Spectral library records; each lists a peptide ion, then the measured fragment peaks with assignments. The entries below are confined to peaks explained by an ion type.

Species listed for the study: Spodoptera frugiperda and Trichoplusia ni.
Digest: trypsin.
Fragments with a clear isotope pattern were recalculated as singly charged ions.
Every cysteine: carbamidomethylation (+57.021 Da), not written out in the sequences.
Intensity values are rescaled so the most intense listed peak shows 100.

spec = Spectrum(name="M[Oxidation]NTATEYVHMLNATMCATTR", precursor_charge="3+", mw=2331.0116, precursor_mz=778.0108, mz=np.array([110.072, 136.076, 175.119, 198.087, 216.098, 231.097, 237.135, 245.059, 262.086, 269.104, 299.137, 345.119, 363.132, 394.161, 448.254, 739.320, 840.370, 911.406, 1025.451, 1046.430, 1138.535, 1269.574, 1388.613, 1406.632, 1505.707, 1898.854, 1969.889]), intensity=np.array([100, 36, 24, 28, 15, 11, 9, 26, 73, 25, 9, 26, 25, 14, 10, 25, 38, 34, 78, 9, 82, 75, 9, 92, 13, 11, 11]), ann=["H immonium", "Y immonium", "y1", "b2-CH4SO", "int(NT)", "int(TE)", "int(VH)", "b2-NH3", "b2", "int(HM)", "b3-CH4SO", "b3-H2O", "b3", "int(TEY)", "y4", "y6", "y7", "y8", "y9", "b9-NH3", "y10", "y11", "y12-H2O", "y12", "y13", "y16", "y17"])
Confidence in the match: high, 99%

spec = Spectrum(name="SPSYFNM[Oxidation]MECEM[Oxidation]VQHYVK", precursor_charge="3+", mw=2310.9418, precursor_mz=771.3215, mz=np.array([110.071, 120.081, 129.102, 130.086, 133.043, 136.076, 147.113, 157.097, 185.092, 223.107, 246.180, 251.102, 254.113, 262.085, 262.118, 272.126, 290.080, 301.129, 409.155, 409.244, 417.177, 546.303, 674.362, 696.297, 843.333, 856.466, 1032.478, 1049.505, 1145.542, 1209.536, 1274.580, 1552.662, 1666.696, 1813.758]), intensity=np.array([37, 82, 41, 38, 17, 59, 58, 100, 80, 35, 22, 20, 39, 19, 14, 32, 9, 18, 11, 28, 11, 37, 14, 13, 29, 10, 8, 9, 23, 20, 8, 8, 11, 9]), ann=["H immonium", "F immonium", "y1-H2O", "y1-NH3", "C(cam) immonium", "Y immonium", "y1", "a2", "b2", "int(SY-CO)", "y2", "int(SY)", "b3-H2O", "int(NM[Oxidation])", "int(FN)", "b3", "int(EC)", "int(HY)", "int(FNM[Oxidation])", "y3", "b4-H2O", "y4", "y5", "b6", "b7", "y7-CH4SO", "y8-NH3", "y8", "y9-CH4SO", "y9", "y10-CH4SO", "y12-CH4SO", "y13-CH4SO", "y14-CH4SO"])
Confidence in the match: fairly high, 85%
Also possible: SPSYFNMM[Oxidation]ECEM[Oxidation]VQHYVK - very low, 10%